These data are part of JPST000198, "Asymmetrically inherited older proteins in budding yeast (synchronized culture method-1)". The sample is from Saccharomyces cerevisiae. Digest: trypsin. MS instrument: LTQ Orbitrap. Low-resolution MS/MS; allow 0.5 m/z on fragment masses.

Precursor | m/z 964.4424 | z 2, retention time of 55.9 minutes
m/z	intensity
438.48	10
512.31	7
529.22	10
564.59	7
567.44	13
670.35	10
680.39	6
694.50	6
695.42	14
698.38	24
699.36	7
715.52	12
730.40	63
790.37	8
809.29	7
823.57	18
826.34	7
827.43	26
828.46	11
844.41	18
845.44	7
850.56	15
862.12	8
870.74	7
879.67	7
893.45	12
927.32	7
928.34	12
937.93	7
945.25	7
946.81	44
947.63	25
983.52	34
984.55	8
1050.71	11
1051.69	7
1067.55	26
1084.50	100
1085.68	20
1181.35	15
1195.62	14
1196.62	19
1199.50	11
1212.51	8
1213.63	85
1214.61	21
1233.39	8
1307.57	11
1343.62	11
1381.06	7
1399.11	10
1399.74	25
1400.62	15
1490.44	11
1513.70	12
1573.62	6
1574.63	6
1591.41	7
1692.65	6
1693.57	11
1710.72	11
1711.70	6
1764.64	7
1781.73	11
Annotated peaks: 438.48 = y4; 567.44 = y5 +E; 695.42 = y6 +Q; 823.57 = y7 +Q; 983.52 = y8 +C[Carbamidomethyl]; 1084.50 = y9 +T; 1213.63 = y10 +E; 1399.74 = y11 +W; 1513.70 = y12 +N; 879.67 = y14++ +DE; 529.22 = b5; 715.52 = b6 +W; 844.41 = b7 +E; 1233.39 = b10 +TC[Carbamidomethyl]Q; 1067.55 = y9-NH3; 1195.62 = y10-H2O; 1196.62 = y10-NH3; 512.31 = b5-NH3; 698.38 = b6-NH3; 826.34 = b7-H2O; 827.43 = b7-NH3; 927.32 = b8-H2O; 928.34 = b8-NH3; 1343.62 = b11-H2O; 1573.62 = b13-H2O; 699.36 = b6-NH3 iso1; 828.46 = b7-NH3 iso1; 845.44 = b7 iso1; 984.55 = y8 iso1; 1085.68 = y9 iso1; 1214.61 = y10 iso1; 1400.62 = y11 iso1
Candidate sequences:
1. VADENWETC[Carbamidomethyl]QQETLAK[Label:13C(6)] - confident
Modified residues: carbamidomethylation on C9 and a heavy SILAC label on K16 | Formula: C74[13C]6H124N22O31S | Cleavages seen: 10 of 15 | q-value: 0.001 | Protein's organism: Saccharomyces cerevisiae | Residues the ladder does not order: V1-A2, D3-E4, T13-K16